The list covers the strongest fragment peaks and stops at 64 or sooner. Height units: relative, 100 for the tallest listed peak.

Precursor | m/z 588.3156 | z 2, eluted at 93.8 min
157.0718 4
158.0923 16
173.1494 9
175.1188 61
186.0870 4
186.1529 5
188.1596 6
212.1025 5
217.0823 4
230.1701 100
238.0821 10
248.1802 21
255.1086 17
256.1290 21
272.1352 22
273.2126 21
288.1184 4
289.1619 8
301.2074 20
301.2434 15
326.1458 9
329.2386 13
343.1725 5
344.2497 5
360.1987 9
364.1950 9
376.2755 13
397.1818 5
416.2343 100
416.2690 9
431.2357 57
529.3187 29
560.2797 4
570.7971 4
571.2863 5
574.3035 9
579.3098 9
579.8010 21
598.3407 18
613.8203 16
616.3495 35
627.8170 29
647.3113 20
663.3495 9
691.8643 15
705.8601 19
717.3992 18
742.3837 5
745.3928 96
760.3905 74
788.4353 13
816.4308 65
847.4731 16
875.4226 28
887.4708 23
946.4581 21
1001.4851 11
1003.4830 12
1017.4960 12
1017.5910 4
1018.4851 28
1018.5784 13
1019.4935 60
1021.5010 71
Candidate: (+229.16)-ADLSEAANR (99%)
Modified residues: a TMT 6/10/11-plex tag on the N-terminus
Calculated monoisotopic mass: 1174.6145 Da
Intensity explained: 63%
Specificity: one end was not made by the enzyme
Order taken from the database: none
Assigned peaks:
230.1701,whole tag
416.2343,b2
745.3928,b5
760.3905,y7
816.4308,b6
175.1188,y1
431.2357,y4
616.3495,b4
529.3187,b3
875.4226,y8
887.4708,b7
272.1352,y2-NH3
579.8010,precursor-NH3++
273.2126,a1
647.3113,y6
301.2074,b1
598.3407,b4-H2O
717.3992,a5
158.0923,y1-NH3
788.4353,a6
579.3098,precursor-H2O++
360.1987,y3
289.1619,y2
742.3837,y7-H2O
343.1725,y3-NH3
186.0870,internal AN
217.0823,internal SE
288.1184,internal SEA
560.2797,y5

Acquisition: Origin (species): Homo sapiens. Experimental condition: material: lung tissue; clinical group: never-smoker lung adenocarcinoma without EGFR or ALK alteration; extract: tryptic peptides, high-pH reversed-phase fraction, global proteome; fraction: 19. The digesting enzyme was trypsin. Data were collected with HCD fragmentation on Q Exactive.